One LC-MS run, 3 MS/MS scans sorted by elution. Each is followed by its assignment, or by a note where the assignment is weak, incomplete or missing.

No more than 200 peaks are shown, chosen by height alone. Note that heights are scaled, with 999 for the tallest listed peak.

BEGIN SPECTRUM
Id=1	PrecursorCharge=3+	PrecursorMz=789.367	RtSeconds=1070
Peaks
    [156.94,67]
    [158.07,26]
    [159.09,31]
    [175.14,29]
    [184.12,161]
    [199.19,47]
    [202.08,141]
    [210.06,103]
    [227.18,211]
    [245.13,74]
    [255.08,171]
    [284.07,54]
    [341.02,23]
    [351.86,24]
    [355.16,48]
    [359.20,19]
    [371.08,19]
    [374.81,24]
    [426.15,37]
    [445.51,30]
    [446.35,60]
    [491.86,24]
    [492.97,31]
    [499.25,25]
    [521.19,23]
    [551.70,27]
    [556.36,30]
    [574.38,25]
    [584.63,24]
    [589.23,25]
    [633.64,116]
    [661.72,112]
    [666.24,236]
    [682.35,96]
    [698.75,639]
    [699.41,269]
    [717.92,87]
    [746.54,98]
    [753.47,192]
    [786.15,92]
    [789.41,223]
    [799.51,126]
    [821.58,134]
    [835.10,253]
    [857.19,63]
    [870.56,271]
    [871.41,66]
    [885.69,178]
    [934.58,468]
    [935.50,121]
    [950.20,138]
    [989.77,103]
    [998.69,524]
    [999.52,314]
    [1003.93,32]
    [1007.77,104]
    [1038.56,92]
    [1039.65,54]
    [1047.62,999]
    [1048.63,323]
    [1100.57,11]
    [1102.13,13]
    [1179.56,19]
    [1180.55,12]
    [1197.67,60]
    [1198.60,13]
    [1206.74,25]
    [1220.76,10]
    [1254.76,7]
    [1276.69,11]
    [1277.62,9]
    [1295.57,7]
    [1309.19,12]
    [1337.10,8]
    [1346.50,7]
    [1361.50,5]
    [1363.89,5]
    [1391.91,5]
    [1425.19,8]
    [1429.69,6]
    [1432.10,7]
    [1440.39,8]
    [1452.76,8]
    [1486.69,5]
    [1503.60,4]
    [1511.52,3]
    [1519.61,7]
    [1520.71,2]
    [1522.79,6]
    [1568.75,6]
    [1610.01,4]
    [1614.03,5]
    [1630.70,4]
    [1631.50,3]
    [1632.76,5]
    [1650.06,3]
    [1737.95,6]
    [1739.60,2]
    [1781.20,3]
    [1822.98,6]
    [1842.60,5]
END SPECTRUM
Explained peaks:
175.14	y1
446.35	y4
574.38	y5
351.86	y6(2+)
799.51	y7
682.35	y12(2+)
717.92	y13(2+)
753.47	y14(2+)
835.10	y15(2+)
870.56	y16(2+)
934.58	y18(2+)
202.08	b3
499.25	b6
1100.57	b13
786.15	y15-H3PO4(2+)
821.58	y16-H3PO4(2+)
857.19	y17-H3PO4(2+)
885.69	y18-H3PO4(2+)
950.20	y19-H3PO4(2+)
1038.56	y20-H2O(2+)
184.12	b3-H2O
255.08	b4-H2O
1822.98	b20-H3PO4
1003.93	b22-H3PO4(2+)
666.24	y20-H3PO4(3+) or y19(3+)
698.75	y20(3+) or b23-H3PO4(3+)
998.69	y20-H3PO4(2+) or y19(2+)
1047.62	y20(2+) or b23-H3PO4(2+)
Candidates, best first:
* GGSAPEGAAYAAPRGSS[+79.9663]PKQSPSR (85%)
* GGSAPEGAAYAAPRGS[+79.9663]SPKQSPSR (10%)
Positional isomers that this scan does not fully resolve.
Modifications: phosphorylation on S17
Organism: Mus musculus
Residues whose order the peaks leave open: G1-S3, A4-E6, G7-A8, R14-S17, S21-S23

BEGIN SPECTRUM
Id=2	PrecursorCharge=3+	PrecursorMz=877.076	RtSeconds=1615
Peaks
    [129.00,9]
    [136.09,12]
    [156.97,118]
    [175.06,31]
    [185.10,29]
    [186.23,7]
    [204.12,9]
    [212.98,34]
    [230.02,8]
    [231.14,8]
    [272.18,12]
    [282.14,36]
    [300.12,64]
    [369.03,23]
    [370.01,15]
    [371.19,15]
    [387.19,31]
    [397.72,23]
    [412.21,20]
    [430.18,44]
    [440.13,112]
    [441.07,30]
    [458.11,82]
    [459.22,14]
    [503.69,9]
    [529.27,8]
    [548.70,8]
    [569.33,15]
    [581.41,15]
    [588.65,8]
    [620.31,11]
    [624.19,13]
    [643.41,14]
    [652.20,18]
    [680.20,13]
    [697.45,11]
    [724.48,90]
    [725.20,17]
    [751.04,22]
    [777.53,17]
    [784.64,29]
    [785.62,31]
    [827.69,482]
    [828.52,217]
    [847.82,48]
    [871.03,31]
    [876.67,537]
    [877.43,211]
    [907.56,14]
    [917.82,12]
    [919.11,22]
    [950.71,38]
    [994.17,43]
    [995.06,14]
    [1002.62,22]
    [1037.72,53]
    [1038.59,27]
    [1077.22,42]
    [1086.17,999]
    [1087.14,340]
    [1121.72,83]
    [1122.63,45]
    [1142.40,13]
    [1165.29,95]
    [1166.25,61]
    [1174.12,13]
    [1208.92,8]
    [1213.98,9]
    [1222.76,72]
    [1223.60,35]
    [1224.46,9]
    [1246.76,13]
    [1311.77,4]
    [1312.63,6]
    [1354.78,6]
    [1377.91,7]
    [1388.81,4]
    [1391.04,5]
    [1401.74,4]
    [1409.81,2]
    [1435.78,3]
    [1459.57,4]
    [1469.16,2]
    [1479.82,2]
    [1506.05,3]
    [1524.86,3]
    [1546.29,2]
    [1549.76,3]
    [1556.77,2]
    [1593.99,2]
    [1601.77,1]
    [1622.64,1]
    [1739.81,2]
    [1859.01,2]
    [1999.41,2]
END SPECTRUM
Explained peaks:
175.06	y1
397.72	y7(2+)
784.64	y15(2+)
827.69	y16(2+)
950.71	y19(2+)
994.17	y20(2+)
1037.72	y21(2+)
1086.17	y22(2+)
724.48	y22(3+)
1121.72	y23(2+)
1165.29	y24(2+)
1222.76	y25(2+)
847.82	y26(3+)
185.10	b2
300.12	b3
387.19	b4
458.11	b5
1002.62	y9-NH3
1077.22	y22-H2O(2+)
282.14	b3-H2O
369.03	b4-H2O
440.13	b5-H2O
430.18	a5
156.97	a2 or y1-H2O
871.03	p-H2O(3+)
441.07	b5-H2O 13C
459.22	b5 13C
Candidates, best first:
* SPDSAPSSSSASSSLSSSPQPPPRGDR at M+1 (90%)
Modifications: none
Organism: Mus musculus
Residues whose order the peaks leave open: S9-A11, S13-Q20, P21-D26

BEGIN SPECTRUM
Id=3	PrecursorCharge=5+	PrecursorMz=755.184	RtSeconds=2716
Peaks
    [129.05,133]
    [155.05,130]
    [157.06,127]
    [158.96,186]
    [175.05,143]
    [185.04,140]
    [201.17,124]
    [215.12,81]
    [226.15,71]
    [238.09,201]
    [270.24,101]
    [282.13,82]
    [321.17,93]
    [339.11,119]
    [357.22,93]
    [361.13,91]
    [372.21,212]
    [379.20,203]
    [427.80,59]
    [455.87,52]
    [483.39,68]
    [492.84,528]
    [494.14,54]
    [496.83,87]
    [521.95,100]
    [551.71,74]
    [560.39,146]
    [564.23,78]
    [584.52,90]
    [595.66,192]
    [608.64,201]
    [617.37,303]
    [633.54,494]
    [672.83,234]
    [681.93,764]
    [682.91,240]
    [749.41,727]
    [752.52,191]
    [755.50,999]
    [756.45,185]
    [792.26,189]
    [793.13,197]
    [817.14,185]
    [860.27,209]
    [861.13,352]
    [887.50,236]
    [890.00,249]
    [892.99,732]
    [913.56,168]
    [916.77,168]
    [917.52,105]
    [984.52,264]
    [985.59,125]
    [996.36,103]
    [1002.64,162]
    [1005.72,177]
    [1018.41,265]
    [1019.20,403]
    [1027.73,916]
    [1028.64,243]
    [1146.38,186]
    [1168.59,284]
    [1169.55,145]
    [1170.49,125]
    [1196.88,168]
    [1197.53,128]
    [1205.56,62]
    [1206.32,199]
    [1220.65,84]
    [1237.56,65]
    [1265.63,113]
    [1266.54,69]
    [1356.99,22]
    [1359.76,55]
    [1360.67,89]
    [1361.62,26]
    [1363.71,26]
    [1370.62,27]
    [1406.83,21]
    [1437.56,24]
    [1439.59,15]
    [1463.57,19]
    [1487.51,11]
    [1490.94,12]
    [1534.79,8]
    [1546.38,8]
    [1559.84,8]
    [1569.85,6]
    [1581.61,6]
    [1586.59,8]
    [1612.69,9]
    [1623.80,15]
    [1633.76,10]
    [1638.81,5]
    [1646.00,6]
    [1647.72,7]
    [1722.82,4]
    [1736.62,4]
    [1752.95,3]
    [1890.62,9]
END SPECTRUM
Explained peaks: nothing assigned
Candidates, best first: unassigned

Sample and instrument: The origin of the sample is Mus musculus. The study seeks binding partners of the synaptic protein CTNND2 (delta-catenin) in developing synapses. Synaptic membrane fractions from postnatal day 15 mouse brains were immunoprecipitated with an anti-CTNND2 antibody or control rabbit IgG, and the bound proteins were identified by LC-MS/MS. For digestion, trypsin was used. Fragmentation by HCD; spectra measured on Orbitrap Fusion. MS2 resolution: low (0.5 m/z tolerance).